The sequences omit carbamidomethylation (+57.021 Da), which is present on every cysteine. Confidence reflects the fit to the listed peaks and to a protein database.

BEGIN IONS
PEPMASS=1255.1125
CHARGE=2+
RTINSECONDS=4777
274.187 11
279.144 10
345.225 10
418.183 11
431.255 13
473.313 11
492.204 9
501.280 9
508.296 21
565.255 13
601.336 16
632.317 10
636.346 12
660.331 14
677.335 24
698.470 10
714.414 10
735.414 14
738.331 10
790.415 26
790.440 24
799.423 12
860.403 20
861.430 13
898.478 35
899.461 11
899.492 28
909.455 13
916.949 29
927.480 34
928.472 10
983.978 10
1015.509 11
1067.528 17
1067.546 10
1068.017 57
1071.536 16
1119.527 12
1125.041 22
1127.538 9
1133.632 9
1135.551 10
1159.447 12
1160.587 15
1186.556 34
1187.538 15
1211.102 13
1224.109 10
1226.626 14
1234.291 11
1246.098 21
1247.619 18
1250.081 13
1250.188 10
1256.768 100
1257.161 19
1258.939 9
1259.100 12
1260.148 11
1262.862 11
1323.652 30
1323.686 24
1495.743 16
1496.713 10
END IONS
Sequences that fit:
- FIDGLMIHSGDPVNDYVQYAVR	confident, 99%
Mods: none
Chemical formula: C113H169N29O34S
Calculated mass: 2508.2107 Da
Error: -0.1 ppm
Cleavages seen: 17 of 21
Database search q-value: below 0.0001
Order not fixed by the main ion series: F1-I2, G4-M6, V21-R22
Marked peaks: y7+ = 898.478, b11+ = 1186.556, b8+ = 927.480, y16++ = 916.949, b7+ = 790.415, y11+ = 1323.686, b6+ = 677.335, y20++ = 1125.041, y4+ = 508.296, precursor-H2O++ = 1246.098, y15++ = 860.403, y19++ = 1067.528, b10+ = 1071.536, y13+ = 1495.743, y6+ = 735.414, y10+ = 1226.626, b8-H2O+ = 909.455, y5+ = 636.346, y2+ = 274.187, b14+ = 1496.713, y3+ = 345.225, y9+ = 1127.538

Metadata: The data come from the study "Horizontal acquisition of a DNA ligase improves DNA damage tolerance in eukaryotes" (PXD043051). The specimen is from Adineta vaga. Experimental condition: material: whole animal soluble protein extract. The protein sample was treated with trypsin for digestion. Data were collected on timsTOF Pro.